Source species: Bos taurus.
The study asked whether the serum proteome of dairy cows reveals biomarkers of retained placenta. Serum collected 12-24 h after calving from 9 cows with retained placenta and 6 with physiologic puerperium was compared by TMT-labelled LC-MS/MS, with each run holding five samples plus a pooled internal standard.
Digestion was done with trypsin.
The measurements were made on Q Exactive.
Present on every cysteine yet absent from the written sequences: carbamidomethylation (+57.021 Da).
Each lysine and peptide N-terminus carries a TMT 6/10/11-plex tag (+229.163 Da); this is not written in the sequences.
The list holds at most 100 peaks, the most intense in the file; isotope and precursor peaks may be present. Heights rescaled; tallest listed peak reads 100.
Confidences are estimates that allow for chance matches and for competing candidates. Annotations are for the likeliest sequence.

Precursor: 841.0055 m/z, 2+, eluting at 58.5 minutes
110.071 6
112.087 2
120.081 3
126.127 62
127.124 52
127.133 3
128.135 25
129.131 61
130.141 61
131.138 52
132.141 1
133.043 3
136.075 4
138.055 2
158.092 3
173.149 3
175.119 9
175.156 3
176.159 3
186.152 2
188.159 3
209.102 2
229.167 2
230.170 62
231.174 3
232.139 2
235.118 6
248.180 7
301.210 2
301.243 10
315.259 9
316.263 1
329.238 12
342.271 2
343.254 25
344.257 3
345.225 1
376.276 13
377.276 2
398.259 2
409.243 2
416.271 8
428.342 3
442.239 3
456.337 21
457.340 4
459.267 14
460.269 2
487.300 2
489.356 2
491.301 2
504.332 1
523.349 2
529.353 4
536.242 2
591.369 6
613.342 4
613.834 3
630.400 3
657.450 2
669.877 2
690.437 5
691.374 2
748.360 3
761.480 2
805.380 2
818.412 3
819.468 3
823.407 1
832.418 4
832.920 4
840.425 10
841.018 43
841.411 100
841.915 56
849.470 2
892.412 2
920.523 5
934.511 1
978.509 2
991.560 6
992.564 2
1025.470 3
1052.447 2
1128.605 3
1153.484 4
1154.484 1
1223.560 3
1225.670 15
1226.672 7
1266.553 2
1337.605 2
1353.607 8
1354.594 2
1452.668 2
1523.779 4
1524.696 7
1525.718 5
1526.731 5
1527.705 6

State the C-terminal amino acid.
It is lysine (K).

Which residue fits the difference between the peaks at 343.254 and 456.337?
A gap of 113.083 fits leucine or isoleucine (L/I), residue mass 113.084.

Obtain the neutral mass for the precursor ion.
From (m/z − 1.00728) × 2 we get 1679.996 Da.

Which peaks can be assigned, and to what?
y(1) 376.276
y(2) 504.332
y(3) 591.369
y(5) 819.468
y(6) 920.523
y(8) 1128.605
y(9) 1225.670
y(9)^2 613.342
y(10)^2 669.877
b(1) 343.254
b(2) 456.337
b(4) 690.437
b(5) 761.480
b(7) 991.560
y(2)-NH3 487.300
a(1) 315.259
a(2) 428.342
internal PHATE 536.242
imm(H) 110.071
cleaved tag 230.170
tag reporter 126.127
tag reporter 127.124
tag reporter 127.133
tag reporter 128.135
tag reporter 129.131
tag reporter 130.141
tag reporter 131.138
tag reporter 13C 132.141
cleaved tag 13C 231.174
a(1) 13C 316.263
b(1) 13C 344.257
y(1) 13C 377.276
b(2) 13C 457.340
b(7) 13C 992.564
y(9) 13C 1226.672

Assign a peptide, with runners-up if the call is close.
LLPHATEVSQK, 99%

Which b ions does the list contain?
b1, b2, b4, b5 and b7.

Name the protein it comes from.
Apolipoprotein A-IV (APOA4, Q32PJ2), residues 113 to 123.